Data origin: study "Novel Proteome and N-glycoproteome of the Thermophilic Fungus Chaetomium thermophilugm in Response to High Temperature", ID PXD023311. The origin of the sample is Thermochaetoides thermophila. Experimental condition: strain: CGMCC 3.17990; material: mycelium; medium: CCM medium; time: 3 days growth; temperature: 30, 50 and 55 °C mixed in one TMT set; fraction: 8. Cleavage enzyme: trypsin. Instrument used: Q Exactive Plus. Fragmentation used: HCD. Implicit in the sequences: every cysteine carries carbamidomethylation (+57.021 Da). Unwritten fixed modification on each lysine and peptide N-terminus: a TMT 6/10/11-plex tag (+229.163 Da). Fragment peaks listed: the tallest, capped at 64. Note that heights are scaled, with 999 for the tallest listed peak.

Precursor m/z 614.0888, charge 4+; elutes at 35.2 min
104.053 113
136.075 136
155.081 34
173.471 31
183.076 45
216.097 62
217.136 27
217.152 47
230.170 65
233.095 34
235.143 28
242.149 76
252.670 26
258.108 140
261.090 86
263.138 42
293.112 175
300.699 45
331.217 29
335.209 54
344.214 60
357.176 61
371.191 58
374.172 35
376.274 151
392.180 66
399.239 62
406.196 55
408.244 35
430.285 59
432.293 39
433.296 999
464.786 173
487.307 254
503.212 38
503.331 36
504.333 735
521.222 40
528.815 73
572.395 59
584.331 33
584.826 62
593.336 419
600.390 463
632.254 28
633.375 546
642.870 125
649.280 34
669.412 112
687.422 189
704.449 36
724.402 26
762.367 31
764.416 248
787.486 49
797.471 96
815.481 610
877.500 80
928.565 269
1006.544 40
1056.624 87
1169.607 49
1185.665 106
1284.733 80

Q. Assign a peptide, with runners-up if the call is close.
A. TVGLSQLQEVYELMEAGK
Chance of being right: 0.99

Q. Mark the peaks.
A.
- 104.053: imm M
- 136.075: imm Y
- 216.097: int SQ
- 217.152: y2^2
- 230.170: cleaved tag
- 233.095: int ME-CO
- 235.143: int VY-CO
- 242.149: int QL
- 252.670: y3^2
- 258.108: int QE
- 261.090: int ME
- 263.138: int VY
- 293.112: int YE
- 331.217: b1
- 357.176: int QEV
- 371.191: int LQE
- 374.172: int ELM
- 376.274: y1
- 392.180: int EVY
- 406.196: int YEL
- 430.285: b2
- 433.296: y2
- 487.307: b3
- 504.333: y3
- 521.222: int EVYE
- 572.395: a4
- 600.390: b4
- 633.375: y4
- 669.412: b5-H2O
- 687.422: b5
- 764.416: y5
- 787.486: a6
- 797.471: b6-H2O
- 815.481: b6
- 877.500: y6
- 928.565: b7
- 1006.544: y7
- 1056.624: b8
- 1169.607: y8
- 1185.665: b9
- 1284.733: b10

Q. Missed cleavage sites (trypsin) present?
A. No missed sites.